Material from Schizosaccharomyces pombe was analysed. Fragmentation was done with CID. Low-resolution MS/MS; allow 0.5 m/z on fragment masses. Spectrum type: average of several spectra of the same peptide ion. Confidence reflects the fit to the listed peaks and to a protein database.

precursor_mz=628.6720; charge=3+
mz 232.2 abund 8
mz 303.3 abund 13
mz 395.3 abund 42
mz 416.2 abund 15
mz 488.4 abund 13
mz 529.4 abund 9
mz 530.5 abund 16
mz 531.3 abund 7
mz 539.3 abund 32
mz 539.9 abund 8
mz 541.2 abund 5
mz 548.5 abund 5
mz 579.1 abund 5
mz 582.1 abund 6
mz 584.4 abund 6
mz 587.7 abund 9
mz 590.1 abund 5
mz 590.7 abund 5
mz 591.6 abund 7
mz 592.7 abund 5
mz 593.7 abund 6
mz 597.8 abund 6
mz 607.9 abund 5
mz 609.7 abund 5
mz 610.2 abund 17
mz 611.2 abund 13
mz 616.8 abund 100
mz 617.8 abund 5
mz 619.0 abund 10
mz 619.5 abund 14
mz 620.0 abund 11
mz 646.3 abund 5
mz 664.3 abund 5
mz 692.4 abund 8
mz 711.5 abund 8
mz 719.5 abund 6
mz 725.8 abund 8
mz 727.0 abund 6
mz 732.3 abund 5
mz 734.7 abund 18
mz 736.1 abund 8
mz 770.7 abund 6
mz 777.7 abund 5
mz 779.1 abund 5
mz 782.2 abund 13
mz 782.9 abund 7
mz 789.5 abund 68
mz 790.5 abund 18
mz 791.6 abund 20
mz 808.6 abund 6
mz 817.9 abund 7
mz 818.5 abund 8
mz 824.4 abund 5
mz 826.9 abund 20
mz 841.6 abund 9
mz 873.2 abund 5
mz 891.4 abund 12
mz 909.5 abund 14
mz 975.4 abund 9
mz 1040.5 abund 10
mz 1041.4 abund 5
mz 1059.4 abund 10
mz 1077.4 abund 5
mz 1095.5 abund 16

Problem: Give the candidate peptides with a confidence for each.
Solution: EPTPIQAATWPYLLAGR - 99%

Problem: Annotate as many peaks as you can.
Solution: y7 789.5; y7^2 395.3; b14^2 791.6; b15^2 826.9; y7 isotope 790.5; y11^2 610.2; b10 1095.5; y4 416.2; b9 909.5; y8^2 488.4; y3 303.3; b9-H2O 891.4; y5 529.4; y8 975.4; y6 692.4; y2 232.2; b8 808.6; b7-H2O 719.5; b10^2 548.5; y14^2 779.1

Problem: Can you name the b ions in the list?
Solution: b8, b9, b10, b14 and b15.

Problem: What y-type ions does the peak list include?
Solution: y2, y3, y4, y5, y6, y7, y8, y11 and y14.

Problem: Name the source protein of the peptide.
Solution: ATP-dependent RNA helicase dbp3 (dbp3, Q10202), residues 187 to 203.

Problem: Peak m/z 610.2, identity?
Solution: What appears at m/z 610.2 is y11^2, namely the last 11 residues (AATWPYLLAGR), charge 2+.